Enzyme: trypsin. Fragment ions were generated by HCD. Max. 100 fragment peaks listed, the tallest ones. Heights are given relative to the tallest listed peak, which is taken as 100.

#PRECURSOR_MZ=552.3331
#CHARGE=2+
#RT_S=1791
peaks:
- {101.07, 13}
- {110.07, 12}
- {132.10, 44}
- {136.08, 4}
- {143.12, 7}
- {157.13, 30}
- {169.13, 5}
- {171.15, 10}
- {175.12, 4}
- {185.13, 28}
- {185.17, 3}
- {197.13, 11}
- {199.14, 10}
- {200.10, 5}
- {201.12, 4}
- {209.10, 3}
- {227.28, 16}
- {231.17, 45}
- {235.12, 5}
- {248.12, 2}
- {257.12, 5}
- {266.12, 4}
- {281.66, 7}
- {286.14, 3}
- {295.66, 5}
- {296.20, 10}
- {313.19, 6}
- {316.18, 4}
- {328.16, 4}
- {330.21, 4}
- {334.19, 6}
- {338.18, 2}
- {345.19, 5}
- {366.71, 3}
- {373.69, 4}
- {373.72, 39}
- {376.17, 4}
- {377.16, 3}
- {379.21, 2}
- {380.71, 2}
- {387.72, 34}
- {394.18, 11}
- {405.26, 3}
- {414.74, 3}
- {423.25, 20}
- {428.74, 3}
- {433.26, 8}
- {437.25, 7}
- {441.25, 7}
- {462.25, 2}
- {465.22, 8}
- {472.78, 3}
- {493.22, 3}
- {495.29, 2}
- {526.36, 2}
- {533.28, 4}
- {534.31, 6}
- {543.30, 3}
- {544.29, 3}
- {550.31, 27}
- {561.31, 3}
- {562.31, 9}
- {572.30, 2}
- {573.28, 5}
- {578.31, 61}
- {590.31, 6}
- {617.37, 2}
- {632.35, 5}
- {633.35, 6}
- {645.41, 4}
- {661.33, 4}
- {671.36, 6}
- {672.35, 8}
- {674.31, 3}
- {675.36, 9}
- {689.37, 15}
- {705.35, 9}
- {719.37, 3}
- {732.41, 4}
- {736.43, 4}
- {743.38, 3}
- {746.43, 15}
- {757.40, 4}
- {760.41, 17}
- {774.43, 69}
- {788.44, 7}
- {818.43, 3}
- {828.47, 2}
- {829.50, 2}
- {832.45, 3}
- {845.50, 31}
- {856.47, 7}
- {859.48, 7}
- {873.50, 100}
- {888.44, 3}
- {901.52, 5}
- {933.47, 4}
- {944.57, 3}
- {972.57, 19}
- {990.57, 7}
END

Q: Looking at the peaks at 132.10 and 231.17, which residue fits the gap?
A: The step is 99.07; valine (V) has residue mass 99.07 and matches it.

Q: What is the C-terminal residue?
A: It is leucine or isoleucine (L/I).

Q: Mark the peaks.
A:
- y1 +L, 132.10
- y2 +V, 231.17
- y5 +PVV, 526.36
- y9, 990.57
- b2 +LA, 185.13
- b3 +Q, 313.19
- b4 +Q, 441.25
- b5 +H, 578.31
- b6 +P, 675.36
- b6(2+), 338.18
- b7 +V, 774.43
- b7(2+), 387.72
- b8 +V, 873.50
- b8(2+), 437.25
- b9 +V, 972.57
- b7-17, 757.40
- b7-17(2+), 379.21
- b8-17, 856.47
- b8-17(2+), 428.74
- a2, 157.13
- a5, 550.31
- a7, 746.43
- a8, 845.50
- a9, 944.57
- internal PV-28, 169.13
- internal VV-28, 171.15
- internal PV, 197.13
- internal VV, 199.14
- internal AQ, 200.10
- internal HP, 235.12
- internal QQ, 257.12
- internal QH, 266.12
- internal PVV, 296.20
- internal AQQ, 328.16
- internal HPV, 334.19
- internal QQH, 394.18
- internal HPVV, 433.26
- internal QHPV, 462.25
- internal AQQH, 465.22
- Imm-Q, 101.07
- Imm-H, 110.07

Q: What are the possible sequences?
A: LAQQHPVVVL (99%)

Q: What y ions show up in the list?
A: y1, y2, y5 and y9.